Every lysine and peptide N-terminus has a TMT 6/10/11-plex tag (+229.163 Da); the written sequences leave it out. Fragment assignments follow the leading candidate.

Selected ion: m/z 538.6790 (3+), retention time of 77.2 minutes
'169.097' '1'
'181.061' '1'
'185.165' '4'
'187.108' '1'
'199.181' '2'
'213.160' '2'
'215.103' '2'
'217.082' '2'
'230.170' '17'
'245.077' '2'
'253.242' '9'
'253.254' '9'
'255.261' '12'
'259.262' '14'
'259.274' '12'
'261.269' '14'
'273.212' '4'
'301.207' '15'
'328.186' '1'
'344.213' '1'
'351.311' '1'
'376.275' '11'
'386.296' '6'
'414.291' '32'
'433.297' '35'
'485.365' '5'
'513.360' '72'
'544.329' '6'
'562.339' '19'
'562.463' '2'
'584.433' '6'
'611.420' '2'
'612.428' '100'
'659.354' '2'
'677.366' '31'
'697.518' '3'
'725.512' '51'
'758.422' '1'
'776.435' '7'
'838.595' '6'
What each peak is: 376.275 -> y1 +K, 433.297 -> y2 +G, 562.339 -> y3 +E, 677.366 -> y4 +N[Deamidated], 776.435 -> y5 +V, 301.207 -> b1 +A, 414.291 -> b2 +I, 513.360 -> b3 +V, 612.428 -> b4 +V, 725.512 -> b5 +L, 838.595 -> b6 +L, 544.329 -> y3-18, 659.354 -> y4-18, 758.422 -> y5-18, 273.212 -> a1, 386.296 -> a2, 485.365 -> a3, 584.433 -> a4, 697.518 -> a5, 185.165 -> IV-28 internal, 187.108 -> VN[Deamidated]-28 internal, 213.160 -> IV internal, 215.103 -> VN[Deamidated] internal, 217.082 -> N[Deamidated]E-28 internal, 245.077 -> N[Deamidated]E internal, 328.186 -> LVN[Deamidated] internal, 230.170 -> tag ion
Top candidate: AIVVLLVN[Deamidated]EGK (confidence 99%)
Modified residues: deamidation on N8 | Monoisotopic mass: 1613.0169 Da | Mass error: -1.1 ppm | Matched intensity: 85% | Bonds covered: 10 of 10 | Measured neutral mass: 1613.015 Da | Order taken from the database: none

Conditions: The sample was prepared from Lathyrus oleraceus subsp. oleraceus. Conditions of this sample: material: seed protein isolate. The peptides come from proteins digested with trypsin. Instrument for these spectra: Q Exactive.